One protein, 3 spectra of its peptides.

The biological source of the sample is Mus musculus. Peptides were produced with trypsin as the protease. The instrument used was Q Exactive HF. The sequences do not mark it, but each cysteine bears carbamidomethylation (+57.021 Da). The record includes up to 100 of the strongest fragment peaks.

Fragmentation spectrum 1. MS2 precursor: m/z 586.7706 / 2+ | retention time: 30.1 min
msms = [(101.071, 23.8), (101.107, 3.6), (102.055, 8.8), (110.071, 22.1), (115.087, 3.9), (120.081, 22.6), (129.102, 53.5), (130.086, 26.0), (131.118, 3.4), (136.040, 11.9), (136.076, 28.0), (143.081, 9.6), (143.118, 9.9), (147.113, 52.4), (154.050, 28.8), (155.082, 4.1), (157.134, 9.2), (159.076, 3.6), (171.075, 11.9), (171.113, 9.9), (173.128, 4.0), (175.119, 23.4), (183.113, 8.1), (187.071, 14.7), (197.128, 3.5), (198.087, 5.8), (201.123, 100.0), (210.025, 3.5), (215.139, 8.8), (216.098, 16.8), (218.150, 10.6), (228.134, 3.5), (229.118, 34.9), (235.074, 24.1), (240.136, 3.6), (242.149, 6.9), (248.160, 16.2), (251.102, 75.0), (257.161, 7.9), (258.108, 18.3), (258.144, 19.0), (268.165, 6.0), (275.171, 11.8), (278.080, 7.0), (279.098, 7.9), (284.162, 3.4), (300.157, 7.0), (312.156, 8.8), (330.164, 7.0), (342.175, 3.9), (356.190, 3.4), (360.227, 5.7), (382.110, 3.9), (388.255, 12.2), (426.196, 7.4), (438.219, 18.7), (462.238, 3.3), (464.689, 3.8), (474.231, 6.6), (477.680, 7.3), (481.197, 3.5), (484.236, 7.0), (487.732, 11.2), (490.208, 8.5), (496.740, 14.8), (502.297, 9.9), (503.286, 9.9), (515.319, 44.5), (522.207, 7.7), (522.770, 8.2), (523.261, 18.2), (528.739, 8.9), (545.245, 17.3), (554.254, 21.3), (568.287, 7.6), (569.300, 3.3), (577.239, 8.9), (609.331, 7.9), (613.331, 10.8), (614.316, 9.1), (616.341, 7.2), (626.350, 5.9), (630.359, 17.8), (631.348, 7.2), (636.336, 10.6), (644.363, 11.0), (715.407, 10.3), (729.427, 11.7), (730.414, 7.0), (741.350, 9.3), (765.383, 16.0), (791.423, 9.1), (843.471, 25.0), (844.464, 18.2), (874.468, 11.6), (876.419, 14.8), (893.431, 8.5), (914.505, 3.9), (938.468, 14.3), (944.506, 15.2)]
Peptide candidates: {"SM[+15.9949]M[+15.9949]FEPGLTK": 0.99}
Annotation:
immonium K	101.11
immonium E	102.06
immonium F	120.08
y(1)-H2O	129.10
y(1)-NH3	130.09
y(1)	147.11
b(2)-CH4SO	171.08
b(2)	235.07
y(2)	248.16
b(3)	382.11
y(5)	515.32
y(6)-H2O	626.35
y(6)	644.36
y(7)	791.42
y(8)-CH4SO	874.47
y(8)	938.47

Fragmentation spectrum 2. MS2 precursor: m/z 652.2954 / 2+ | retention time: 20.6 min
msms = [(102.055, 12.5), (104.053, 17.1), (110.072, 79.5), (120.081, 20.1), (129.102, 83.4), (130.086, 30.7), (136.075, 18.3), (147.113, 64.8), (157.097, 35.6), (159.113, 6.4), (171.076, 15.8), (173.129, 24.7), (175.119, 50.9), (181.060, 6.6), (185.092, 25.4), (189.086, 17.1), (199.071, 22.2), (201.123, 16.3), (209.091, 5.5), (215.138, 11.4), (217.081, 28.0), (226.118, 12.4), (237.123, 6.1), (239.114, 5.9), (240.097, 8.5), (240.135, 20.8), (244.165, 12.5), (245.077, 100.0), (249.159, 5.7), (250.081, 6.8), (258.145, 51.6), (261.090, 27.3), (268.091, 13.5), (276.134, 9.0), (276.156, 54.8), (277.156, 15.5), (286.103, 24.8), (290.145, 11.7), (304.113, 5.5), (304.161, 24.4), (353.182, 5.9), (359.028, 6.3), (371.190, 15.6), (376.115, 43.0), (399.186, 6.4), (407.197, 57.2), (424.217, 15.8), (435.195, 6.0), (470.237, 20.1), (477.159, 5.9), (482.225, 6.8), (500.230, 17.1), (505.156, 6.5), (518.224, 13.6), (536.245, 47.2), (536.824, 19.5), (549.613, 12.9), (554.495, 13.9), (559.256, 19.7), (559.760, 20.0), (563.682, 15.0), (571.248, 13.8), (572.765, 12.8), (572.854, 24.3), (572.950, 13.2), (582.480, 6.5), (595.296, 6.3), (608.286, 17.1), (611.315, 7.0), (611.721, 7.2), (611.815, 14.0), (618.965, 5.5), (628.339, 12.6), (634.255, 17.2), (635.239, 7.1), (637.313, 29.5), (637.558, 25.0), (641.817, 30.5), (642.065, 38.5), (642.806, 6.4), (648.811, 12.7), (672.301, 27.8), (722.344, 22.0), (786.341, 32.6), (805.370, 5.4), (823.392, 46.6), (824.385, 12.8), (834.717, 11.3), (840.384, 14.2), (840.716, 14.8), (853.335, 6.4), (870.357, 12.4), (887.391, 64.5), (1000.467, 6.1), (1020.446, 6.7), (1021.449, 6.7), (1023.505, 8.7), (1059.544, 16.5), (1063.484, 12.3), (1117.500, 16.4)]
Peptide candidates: {"ESSLTNTM[+15.9949]GGYK": 0.99}
Annotation:
a(1)	102.06
immonium M	104.05
y(1)-H2O	129.10
y(1)-NH3	130.09
immonium Y	136.08
y(1)	147.11
a(2)	189.09
b(2)-H2O	199.07
b(2)	217.08
b(3)-H2O	286.10
b(3)	304.11
b(4)-H2O	399.19
y(4)-NH3	407.20
y(4)	424.22
y(8)-H2O(2+)	435.20
b(5)-H2O	500.23
y(5)	571.25
y(6)	672.30
y(7)-CH4SO	722.34
y(7)	786.34
y(8)-CH4SO	823.39
y(8)-NH3	870.36
y(8)	887.39
y(9)	1000.47
y(10)-CH4SO	1023.51

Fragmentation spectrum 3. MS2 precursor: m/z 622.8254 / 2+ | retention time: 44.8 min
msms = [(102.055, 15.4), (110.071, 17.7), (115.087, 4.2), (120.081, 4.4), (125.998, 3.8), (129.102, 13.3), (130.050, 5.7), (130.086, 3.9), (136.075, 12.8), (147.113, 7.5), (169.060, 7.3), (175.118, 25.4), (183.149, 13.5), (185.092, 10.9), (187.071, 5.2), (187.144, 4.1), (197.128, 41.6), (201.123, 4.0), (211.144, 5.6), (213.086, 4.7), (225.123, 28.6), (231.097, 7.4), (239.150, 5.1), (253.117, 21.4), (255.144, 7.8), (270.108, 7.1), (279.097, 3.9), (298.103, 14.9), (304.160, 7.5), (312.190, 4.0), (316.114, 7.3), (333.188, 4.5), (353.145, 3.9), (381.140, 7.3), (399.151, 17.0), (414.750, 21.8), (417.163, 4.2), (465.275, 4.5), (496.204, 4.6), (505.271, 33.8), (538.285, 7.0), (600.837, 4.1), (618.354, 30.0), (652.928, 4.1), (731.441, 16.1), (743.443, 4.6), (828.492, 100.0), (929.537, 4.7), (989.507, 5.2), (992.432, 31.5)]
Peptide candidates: {"EGETPLLTASAR": 0.99}
Annotation:
a(1)	102.06
b(2)-H2O	169.06
y(1)	175.12
int PL-CO	183.15
b(2)	187.07
int PL	211.14
int ET-H2O	213.09
int ET	231.10
b(3)-H2O	298.10
int TPL	312.19
b(3)	316.11
y(3)	333.19
b(4)-H2O	399.15
y(8)(2+)	414.75
b(4)	417.16
y(9)(2+)	465.28
b(5)-H2O	496.20
y(5)	505.27
y(6)	618.35
y(7)	731.44
y(8)	828.49
y(9)	929.54

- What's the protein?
  Death-associated protein kinase 1 (Dapk1, Q80YE7).

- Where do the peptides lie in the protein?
  EGETPLLTASAR (510-521), SMMFEPGLTK (762-771), ESSLTNTMGGYK (1265-1276).

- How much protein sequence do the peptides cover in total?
  The sequence coverage is 34 of 1442 residues, equal to 2%.